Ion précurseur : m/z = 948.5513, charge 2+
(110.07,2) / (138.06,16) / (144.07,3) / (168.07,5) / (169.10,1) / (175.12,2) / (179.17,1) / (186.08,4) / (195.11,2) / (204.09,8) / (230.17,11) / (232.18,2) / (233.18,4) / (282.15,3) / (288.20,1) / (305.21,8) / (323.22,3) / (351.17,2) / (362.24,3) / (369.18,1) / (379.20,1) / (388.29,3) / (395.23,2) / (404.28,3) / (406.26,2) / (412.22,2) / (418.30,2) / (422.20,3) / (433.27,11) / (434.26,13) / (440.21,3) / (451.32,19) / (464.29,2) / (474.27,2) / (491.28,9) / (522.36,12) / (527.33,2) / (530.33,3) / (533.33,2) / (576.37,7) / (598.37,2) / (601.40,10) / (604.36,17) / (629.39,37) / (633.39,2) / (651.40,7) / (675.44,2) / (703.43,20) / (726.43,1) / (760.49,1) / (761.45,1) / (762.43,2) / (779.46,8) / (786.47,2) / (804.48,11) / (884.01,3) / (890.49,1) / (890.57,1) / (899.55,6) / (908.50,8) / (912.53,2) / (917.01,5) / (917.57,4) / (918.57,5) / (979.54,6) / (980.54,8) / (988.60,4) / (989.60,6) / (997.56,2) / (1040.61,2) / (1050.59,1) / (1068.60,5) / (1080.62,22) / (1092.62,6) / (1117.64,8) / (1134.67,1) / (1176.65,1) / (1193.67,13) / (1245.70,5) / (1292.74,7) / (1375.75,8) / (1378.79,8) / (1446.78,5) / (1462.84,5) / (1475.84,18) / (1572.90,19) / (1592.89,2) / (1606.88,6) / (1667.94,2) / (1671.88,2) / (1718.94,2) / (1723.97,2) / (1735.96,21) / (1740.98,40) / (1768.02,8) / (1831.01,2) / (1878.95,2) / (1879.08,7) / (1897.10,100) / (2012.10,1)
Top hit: [+304.2071]-EGIVTLAEQEAK[+304.2071]
Estimated confidence: 99%
Modified residues: a TMTpro tag on the N-terminus and a TMTpro tag on K12 | Formula: C71[13C]14H144N16[15N]4O27 | Calculated monoisotopic mass: 1895.0861 Da | Precursor mass error: +1.0 ppm | Share of listed intensity explained: 32% | Cleavages seen: 11 of 11 | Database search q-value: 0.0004 | Source protein: Heat shock protein 75 kDa, mitochondrial isoform X2 (TRAP1, A0A9F2RC40) | Neutral mass: 1895.088 Da
Annotation:
y1 451.32
y2 522.36
y3 651.40
y4 779.46
y5 908.50
y6 979.54
y7 1092.62
y8 1193.67
y9 1292.74
y11 1462.84
b1 434.26
b2 491.28
b3 604.36
b4 703.43
b5 804.48
b6 917.57
b7 988.60
b8 1117.64
b9 1245.70
y3-H2O 633.39
y4-H2O 761.45
y4-NH3 762.43
y5-H2O 890.49
b5-H2O 786.47
b6-H2O 899.55
a1 406.26
a3 576.37
a4 675.44
cleaved tag 305.21
y6 13C 980.54

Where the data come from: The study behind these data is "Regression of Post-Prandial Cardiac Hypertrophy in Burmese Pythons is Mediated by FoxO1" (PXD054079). Sample species: Python bivittatus. Conditions of this sample: material: heart ventricle tissue; mixed: pooled feeding timepoints (TMT multiplex). Digestion was done with trypsin. Data were collected on Q Exactive HF-X. Fragment m/z values are singly charged equivalents where a charge could be assigned, and as recorded otherwise.